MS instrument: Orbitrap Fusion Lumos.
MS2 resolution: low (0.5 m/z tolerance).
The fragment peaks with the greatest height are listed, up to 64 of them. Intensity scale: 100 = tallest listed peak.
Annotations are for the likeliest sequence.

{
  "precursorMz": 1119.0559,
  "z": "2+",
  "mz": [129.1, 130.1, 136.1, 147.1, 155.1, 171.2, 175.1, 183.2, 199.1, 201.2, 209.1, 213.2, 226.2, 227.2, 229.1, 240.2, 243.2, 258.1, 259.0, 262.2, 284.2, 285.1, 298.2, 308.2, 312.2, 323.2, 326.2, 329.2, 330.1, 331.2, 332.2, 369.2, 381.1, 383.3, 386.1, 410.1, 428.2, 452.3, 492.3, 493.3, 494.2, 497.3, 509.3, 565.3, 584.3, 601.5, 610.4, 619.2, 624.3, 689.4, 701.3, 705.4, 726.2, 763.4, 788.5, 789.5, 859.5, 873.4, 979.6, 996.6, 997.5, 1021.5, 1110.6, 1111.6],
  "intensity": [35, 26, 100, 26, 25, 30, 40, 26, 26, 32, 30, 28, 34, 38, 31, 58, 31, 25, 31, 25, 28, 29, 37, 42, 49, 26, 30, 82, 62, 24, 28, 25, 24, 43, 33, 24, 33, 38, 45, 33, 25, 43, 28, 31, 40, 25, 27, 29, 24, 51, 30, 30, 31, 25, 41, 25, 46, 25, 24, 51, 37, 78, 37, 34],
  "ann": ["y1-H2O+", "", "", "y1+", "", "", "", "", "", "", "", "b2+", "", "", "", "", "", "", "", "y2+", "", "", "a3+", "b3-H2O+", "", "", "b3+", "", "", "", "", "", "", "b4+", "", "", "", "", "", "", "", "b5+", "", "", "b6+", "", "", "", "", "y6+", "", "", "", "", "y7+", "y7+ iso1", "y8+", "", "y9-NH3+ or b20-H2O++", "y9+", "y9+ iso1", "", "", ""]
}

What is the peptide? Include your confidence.
[Gln->pyro-Glu]-QTIGNSCGTIGLIHAVANNQDK
Confidence in the match: 99%